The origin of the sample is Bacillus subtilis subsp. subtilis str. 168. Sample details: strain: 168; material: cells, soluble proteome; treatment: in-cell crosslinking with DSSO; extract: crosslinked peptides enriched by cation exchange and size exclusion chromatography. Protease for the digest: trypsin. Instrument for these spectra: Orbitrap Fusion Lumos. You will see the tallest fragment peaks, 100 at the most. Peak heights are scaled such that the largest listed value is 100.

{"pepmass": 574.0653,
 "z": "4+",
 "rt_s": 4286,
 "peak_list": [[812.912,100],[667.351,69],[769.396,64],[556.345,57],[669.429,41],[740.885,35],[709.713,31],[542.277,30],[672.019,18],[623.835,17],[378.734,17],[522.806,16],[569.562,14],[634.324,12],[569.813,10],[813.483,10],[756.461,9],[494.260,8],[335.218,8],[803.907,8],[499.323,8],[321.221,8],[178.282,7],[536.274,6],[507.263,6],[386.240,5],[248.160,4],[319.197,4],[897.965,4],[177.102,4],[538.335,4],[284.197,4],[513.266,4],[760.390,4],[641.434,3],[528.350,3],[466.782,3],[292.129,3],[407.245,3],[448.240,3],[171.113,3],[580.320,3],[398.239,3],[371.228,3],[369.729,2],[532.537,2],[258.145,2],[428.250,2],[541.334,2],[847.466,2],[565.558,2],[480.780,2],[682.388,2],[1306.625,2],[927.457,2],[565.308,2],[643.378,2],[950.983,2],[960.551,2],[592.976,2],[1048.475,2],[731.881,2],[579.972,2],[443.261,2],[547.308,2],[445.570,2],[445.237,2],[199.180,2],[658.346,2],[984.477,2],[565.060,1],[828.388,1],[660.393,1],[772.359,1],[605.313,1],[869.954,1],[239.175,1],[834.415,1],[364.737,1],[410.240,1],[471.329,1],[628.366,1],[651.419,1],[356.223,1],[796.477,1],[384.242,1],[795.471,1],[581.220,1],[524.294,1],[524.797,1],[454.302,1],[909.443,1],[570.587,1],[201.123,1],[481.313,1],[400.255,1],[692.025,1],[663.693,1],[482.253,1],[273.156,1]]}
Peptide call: KSGLLGISGFSSDLRDIVEATK (secure, 99%)
Mods: none; Theoretical neutral mass: 2292.2325 Da; Error: -0.2 ppm; Share of listed intensity explained: 80%; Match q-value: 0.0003; Source protein: Acetate kinase (ackA, P37877); Protein positions: 269-290; Measured neutral mass: 2292.232 Da; Order not shown by the fragments: K1-G3, L14-D16, T21-K22
Fragment matches:
171.113,internal GL
201.123,internal IS
248.160,y2
258.145,internal SGL
273.156,b3
284.197,internal GLL
292.129,internal SGF
319.197,y3
335.218,b7(2+)
369.729,b8-18(2+)
371.228,internal SGLL
378.734,b8(2+)
386.240,b4
398.239,b9-18(2+)
407.245,b9(2+)
445.237,y12(3+)
445.570,y12(3+)+i
448.240,y4
471.329,a5
480.780,b10(2+)
481.313,b5-18
494.260,y13(3+)
499.323,b5
513.266,y14(3+)
522.806,y9(2+)
524.294,b11(2+)
524.797,b11(2+)+i
528.350,a6
538.335,b6-18
542.277,y15(3+)
547.308,y5
556.345,b6
569.562,precursor-18(4+)
569.813,precursor-17(4+)
579.972,y16(3+)
580.320,y10(2+)
623.835,y11(2+)
641.434,a7
651.419,b7-18
658.346,y12-18(2+)
660.393,y6
667.351,y12(2+)
669.429,b7
731.881,y13-18(2+)
740.885,y13(2+)
756.461,b8
760.390,y14-18(2+)
769.396,y14(2+)
795.471,b9-18
796.477,b9-18+i
803.907,y15-18(2+)
812.912,y15(2+)
813.483,b9
897.965,y17(2+)
960.551,b10